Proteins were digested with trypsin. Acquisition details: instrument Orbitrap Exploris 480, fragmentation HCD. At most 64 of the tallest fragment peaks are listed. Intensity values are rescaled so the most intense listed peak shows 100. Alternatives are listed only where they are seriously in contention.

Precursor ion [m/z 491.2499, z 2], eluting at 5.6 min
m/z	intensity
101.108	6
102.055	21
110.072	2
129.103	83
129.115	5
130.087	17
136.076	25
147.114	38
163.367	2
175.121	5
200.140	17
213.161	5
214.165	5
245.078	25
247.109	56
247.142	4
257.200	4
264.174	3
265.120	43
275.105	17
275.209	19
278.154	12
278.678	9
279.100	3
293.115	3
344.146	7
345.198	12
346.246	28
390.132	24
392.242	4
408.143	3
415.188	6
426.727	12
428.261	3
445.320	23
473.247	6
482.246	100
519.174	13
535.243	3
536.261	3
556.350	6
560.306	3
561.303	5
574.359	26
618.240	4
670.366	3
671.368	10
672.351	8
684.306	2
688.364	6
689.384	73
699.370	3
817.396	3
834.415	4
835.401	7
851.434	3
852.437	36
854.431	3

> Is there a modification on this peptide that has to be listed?
Modifications to report: none.

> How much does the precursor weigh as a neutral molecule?
Subtract 1.00728 from the m/z and multiply the result by 2: 980.485 Da.

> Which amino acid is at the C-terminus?
K (lysine).

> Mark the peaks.
ion	m/z
y1 +K	147.114
y2 +K	275.209
y3 +A	346.246
y4 +V	445.320
y5 +E	574.359
y6 +D	689.384
y6 2+	345.198
y7 2+ +Y	426.727
b2 +EY	293.115
b3 +D	408.143
y1-H2O	129.103
y1-NH3	130.087
y2-H2O	257.200
y5-H2O	556.350
y5-H2O 2+	278.678
y6-H2O	671.368
y6-NH3	672.351
b2-H2O	275.105
b3-H2O	390.132
b4-H2O	519.174
b5-H2O	618.240
a1	102.055
a2	265.120
precursor-H2O 2+	482.246
int AK	200.140
int DE	245.078
int YD	279.100
int DEV	344.146
int DEVA	415.188
Imm-K	101.108
Imm-Y	136.076

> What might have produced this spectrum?
EYDEVAKK
Estimated confidence: 0.99
Runners-up: none

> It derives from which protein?
PrkA serine protein kinase C-terminal domain (DEACI_1900, A0A8S0XBH5), residues 469 to 476.

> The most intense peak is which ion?
The peak at m/z 482.246 comes from precursor-H2O 2+, that is, the whole peptide after loss of water.